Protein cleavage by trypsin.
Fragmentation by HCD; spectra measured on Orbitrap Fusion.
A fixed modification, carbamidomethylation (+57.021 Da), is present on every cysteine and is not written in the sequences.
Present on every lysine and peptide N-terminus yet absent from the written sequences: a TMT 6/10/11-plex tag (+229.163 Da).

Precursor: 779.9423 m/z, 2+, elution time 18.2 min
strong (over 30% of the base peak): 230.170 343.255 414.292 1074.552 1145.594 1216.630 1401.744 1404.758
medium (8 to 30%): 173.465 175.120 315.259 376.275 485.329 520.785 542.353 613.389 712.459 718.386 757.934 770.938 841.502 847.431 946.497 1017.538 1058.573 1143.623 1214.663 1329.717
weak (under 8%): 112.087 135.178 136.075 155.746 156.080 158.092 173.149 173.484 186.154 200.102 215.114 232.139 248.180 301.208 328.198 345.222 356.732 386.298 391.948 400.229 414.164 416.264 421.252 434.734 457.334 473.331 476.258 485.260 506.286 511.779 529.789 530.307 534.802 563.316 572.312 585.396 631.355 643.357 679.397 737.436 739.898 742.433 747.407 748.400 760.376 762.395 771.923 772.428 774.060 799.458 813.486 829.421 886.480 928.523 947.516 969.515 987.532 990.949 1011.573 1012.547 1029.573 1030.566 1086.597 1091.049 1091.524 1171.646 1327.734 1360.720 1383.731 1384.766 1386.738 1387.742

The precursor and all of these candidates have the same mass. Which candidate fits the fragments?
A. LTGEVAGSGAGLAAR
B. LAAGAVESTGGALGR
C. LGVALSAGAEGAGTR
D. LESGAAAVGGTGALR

The peptide is LAAGAVESTGGALGR (B).

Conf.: very high, 99%
Matched peaks:
112.087  imm(R-NH3)
158.092  y1-NH3
175.120  y1
200.102  int AAG
215.114  y2-NH3
230.170  whole tag
232.139  y2
315.259  a1
328.198  y3-NH3
343.255  b1
345.222  y3
386.298  a2
414.292  b2
416.264  y4
457.334  a3
485.329  b3
530.307  y6
542.353  b4
585.396  a5
613.389  b5
631.355  y7
712.459  b6
718.386  y8
770.938  p-H2O++
829.421  y9-H2O
841.502  b7
847.431  y9
928.523  b8
946.497  y10
1011.573  b9-H2O
1017.538  y11
1029.573  b9
1074.552  y12
1086.597  b10
1143.623  b11
1145.594  y13
1214.663  b12
1216.630  y14
1327.734  b13
1384.766  b14